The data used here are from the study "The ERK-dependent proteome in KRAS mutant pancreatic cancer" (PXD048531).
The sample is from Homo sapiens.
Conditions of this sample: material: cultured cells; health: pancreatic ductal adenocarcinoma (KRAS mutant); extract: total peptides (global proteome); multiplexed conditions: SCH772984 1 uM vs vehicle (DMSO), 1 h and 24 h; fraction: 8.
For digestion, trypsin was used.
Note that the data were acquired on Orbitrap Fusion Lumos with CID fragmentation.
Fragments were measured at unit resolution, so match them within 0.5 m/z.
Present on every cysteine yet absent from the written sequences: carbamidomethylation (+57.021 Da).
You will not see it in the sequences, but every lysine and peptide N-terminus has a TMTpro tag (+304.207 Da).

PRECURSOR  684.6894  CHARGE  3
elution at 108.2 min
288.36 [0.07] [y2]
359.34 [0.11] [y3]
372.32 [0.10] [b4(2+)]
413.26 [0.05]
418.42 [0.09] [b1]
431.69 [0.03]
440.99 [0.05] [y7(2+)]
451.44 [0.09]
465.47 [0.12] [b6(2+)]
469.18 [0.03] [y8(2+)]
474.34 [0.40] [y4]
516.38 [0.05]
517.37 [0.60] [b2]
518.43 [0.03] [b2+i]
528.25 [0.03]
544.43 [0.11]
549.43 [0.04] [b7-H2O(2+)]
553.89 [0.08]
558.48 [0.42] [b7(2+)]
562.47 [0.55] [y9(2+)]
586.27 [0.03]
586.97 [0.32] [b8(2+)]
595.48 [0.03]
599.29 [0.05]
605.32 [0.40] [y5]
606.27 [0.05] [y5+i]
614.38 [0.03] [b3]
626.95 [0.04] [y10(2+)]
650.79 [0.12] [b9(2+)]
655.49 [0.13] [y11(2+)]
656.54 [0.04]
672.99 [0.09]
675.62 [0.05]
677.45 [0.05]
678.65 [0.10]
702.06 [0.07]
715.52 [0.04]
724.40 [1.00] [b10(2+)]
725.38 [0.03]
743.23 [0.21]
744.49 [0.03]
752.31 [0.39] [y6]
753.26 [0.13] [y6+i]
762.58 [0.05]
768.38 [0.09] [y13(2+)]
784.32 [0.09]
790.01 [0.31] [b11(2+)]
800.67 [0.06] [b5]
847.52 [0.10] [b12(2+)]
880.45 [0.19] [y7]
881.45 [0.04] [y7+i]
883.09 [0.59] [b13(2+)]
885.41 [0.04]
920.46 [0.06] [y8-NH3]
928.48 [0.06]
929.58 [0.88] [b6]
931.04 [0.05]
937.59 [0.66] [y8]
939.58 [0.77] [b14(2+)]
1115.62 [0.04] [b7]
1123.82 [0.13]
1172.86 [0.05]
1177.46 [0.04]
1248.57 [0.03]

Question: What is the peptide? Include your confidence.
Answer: {"IVPEGEWGQFMDALR": "firm, 99%"}

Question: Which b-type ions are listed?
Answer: b1, b2, b3, b4, b5, b6, b7, b8, b9, b10, b11, b12, b13 and b14.

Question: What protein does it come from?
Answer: RNA cytosine C(5)-methyltransferase NSUN2 (NSUN2, Q08J23), residues 57 to 71.

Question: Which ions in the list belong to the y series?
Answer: y2, y3, y4, y5, y6, y7, y8, y9, y10, y11 and y13.